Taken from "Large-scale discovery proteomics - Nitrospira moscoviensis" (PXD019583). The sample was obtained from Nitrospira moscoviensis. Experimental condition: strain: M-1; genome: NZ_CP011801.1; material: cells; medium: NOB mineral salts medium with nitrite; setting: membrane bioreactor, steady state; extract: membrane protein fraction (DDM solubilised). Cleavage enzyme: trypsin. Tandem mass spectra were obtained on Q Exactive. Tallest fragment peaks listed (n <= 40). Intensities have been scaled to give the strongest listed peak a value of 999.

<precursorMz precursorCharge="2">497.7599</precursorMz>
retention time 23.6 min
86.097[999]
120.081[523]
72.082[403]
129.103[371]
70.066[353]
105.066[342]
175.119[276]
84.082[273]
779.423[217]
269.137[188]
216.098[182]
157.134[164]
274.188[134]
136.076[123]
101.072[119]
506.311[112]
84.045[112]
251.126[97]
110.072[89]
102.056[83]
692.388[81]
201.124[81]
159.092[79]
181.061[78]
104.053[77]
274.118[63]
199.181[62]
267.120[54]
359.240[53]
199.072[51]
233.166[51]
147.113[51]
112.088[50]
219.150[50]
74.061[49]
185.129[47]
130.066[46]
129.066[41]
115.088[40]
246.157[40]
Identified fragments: 175.119 is y(1) +R; 246.157 is y(2) +A; 359.240 is y(3) +L; 506.311 is y(4) +F; 692.388 is y(5) +W; 779.423 is y(6) +S; 216.098 is b(2) +SQ; 199.072 is b(2)-NH3; 157.134 is int(LA-CO); 185.129 is int(LA); 274.118 is int(SW); 84.045 is Imm-Q-NH3; 86.097 is Imm-L/I; 101.072 is Imm-Q; 112.088 is Imm-R-NH3; 120.081 is Imm-F; 159.092 is Imm-W
Plausible peptides:
1. SQSWFLAR (prob. 99%)
Mods: none
Calculated mass: 993.5032 Da
Error: +2.0 ppm
Explained intensity: 50%
Bond coverage: 6 of 7
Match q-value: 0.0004
From protein: Squalene--hopene cyclase (shc, A0A0K2G895)
Species: Nitrospira moscoviensis
Order taken from the database: S1-Q2